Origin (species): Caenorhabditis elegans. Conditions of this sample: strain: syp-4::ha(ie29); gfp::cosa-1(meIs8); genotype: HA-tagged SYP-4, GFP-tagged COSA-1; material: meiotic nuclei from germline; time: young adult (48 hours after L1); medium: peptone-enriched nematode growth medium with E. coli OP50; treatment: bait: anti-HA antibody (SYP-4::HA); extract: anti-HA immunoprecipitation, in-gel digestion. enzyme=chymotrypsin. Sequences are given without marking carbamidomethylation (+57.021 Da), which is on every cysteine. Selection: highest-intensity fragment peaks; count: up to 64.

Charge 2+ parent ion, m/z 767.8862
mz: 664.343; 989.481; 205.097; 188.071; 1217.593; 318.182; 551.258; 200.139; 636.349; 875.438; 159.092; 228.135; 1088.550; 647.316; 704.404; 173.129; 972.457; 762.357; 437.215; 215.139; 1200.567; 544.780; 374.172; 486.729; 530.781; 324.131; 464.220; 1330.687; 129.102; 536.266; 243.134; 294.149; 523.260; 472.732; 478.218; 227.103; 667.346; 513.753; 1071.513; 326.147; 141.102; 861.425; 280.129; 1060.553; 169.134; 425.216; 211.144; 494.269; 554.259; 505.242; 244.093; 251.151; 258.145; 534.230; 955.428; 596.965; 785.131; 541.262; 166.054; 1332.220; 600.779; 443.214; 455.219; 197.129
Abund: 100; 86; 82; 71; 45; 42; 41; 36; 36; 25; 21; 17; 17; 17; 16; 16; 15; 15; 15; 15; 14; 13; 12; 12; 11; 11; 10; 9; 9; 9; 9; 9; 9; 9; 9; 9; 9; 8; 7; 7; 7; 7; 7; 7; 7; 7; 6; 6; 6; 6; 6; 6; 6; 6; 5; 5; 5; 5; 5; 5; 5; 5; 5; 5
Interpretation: NLGEHLPNNVELW, 99%
Elemental formula: C69H103N19O21; Explained intensity: 71%
Identified fragments: 159.09 is imm W, 200.14 is a2, 205.10 is y1, 211.14 is LP internal, 215.14 is EL-CO internal, 228.14 is b2, 243.13 is EL internal, 251.15 is HL internal, 318.18 is y2, 324.13 is GEH internal, 326.15 is PNN internal, 425.22 is PNNV internal, 437.22 is LGEH internal, 486.73 is b9-NH3++, 523.26 is a5, 534.23 is b5-NH3, 536.27 is b10-NH3++, 544.78 is b10++, 551.26 is b5, 554.26 is PNNVE internal, 636.35 is a6, 647.32 is b6-NH3, 664.34 is b6, 667.35 is PNNVEL internal, 875.44 is b8, 972.46 is b9-NH3, 989.48 is b9, 1060.55 is a10, 1088.55 is b10, 1200.57 is b11-NH3, 1217.59 is b11, 1330.69 is b12